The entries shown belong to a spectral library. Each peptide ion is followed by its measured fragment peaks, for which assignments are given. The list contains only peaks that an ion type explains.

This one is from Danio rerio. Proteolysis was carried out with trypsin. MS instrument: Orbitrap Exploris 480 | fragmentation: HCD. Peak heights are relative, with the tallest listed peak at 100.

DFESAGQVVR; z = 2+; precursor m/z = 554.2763
120.08 36 imm(F)
129.07 2 int AG
159.08 3 int SA
175.12 13 y(1)
200.14 3 int QV-CO
228.13 5 int QV
235.11 100 a(2)
245.09 5 b(2)-H2O
249.12 4 int FE-CO
263.10 29 b(2)
274.19 5 y(2)
277.12 5 int FE
285.16 2 int GQV
344.16 3 int SAGQ
364.15 2 a(3)
373.25 9 y(3)
392.15 6 b(3)
461.17 5 b(4)-H2O
479.18 2 b(4)
501.32 6 y(4)
541.32 2 y(5)-NH3
558.34 44 y(5)
629.37 32 y(6)
699.39 2 y(7)-NH3
716.41 78 y(7)
845.45 60 y(8)
Match probability: 99%